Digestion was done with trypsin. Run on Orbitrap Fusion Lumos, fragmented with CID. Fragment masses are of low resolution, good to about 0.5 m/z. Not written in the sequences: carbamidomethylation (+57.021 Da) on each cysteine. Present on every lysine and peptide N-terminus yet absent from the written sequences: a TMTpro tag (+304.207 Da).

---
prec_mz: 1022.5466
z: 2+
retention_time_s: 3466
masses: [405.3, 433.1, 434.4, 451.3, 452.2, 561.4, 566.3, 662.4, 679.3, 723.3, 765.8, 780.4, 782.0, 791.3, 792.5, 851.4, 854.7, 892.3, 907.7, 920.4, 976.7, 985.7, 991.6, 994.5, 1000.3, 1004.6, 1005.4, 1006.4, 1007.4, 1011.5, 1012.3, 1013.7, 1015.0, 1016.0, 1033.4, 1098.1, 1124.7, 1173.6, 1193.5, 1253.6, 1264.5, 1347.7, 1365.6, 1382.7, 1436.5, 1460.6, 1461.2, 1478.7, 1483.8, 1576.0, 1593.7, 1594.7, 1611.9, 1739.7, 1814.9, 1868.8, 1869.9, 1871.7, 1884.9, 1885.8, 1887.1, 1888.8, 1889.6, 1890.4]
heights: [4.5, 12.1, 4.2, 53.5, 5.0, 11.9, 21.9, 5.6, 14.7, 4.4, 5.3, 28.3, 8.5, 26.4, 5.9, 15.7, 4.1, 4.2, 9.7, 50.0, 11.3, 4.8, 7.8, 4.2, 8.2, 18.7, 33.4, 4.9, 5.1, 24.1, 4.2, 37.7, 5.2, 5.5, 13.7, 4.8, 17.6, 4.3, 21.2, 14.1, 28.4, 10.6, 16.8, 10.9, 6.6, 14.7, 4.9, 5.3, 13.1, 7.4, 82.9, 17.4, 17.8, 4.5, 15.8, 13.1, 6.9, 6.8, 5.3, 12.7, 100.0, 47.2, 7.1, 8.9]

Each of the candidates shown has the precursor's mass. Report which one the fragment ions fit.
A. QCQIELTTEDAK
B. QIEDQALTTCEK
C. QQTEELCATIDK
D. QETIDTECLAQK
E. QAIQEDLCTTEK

(C)
b and y ions with a match: 5 for A, 4 for B, 22 for C, 4 for D and 5 for E.

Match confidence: 99%
Peak labels: a1 (405.3), b1 (433.1), y1-NH3 (434.4), y1 (451.3), y1 M+1 (452.2), b2 (561.4), y2 (566.3), y3 (679.3), y4 (780.4), b4 (791.3), b4 M+1 (792.5), y5 (851.4), a5 (892.3), b5 (920.4), y6-NH3 (994.5), a6 (1005.4), y6 (1011.5), y6 M+1 (1012.3), prec-H2O++ (1013.7), b6 (1033.4), y7 (1124.7), b7 (1193.5), y8 (1253.6), b8 (1264.5), b9-H2O (1347.7), b9 (1365.6), y9 (1382.7), b10-H2O (1460.6), b10 (1478.7), y10 (1483.8), b11 (1593.7), y11 (1611.9)